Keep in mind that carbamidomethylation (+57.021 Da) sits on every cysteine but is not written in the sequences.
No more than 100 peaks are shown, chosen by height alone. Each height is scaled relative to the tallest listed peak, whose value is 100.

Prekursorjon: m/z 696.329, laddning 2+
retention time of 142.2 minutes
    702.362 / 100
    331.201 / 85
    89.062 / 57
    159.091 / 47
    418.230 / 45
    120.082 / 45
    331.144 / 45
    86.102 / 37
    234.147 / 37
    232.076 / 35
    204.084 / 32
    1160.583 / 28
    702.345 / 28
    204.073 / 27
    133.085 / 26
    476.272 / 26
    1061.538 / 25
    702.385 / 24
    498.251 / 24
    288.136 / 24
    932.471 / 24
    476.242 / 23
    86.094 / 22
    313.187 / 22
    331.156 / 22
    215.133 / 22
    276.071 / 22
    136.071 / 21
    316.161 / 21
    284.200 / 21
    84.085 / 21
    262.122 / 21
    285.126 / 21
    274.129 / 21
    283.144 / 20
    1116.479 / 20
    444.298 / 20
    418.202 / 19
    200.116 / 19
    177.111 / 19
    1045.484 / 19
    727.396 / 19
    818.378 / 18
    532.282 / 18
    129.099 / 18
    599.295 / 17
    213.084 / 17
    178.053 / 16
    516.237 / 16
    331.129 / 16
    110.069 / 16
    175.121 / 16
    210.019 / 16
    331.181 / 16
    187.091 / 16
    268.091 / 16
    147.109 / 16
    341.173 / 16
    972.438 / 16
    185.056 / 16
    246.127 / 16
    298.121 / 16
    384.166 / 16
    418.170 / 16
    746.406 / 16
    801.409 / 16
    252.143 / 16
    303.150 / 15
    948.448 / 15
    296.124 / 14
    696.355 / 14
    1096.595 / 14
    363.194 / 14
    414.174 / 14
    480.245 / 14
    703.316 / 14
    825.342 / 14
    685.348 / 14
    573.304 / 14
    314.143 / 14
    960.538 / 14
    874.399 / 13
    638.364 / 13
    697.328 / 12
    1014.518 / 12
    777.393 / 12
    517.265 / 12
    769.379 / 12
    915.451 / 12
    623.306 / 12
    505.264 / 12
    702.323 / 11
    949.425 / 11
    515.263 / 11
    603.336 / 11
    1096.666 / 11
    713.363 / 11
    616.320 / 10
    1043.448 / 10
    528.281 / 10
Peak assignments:
| m/z | ion |
|---|---|
| 175.121 | y1 +R |
| 476.272 | y4 +GPF |
| 702.362 | y6 +PE |
| 948.448 | y8 +MD |
| 1061.538 | y9 +L |
| 1160.583 | y10 +V |
| 616.320 | y11++ +A |
| 232.076 | b2 +CA |
| 331.144 | b3 +V |
| 685.348 | y6-NH3 |
| 204.084 | a2 |
| 303.150 | a3 |
| 284.200 | int(AVL) |
| 86.094 | imm L/I |
| 120.082 | imm F |
Top hit: CAVLMDPEGPFR
How sure: 99%
Elemental formula: C60H94N16O18S2
Intensity explained: 22%
Measured neutral mass: 1390.643 Da

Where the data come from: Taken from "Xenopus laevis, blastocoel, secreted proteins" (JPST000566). The sample originates from Xenopus laevis. Digest: trypsin.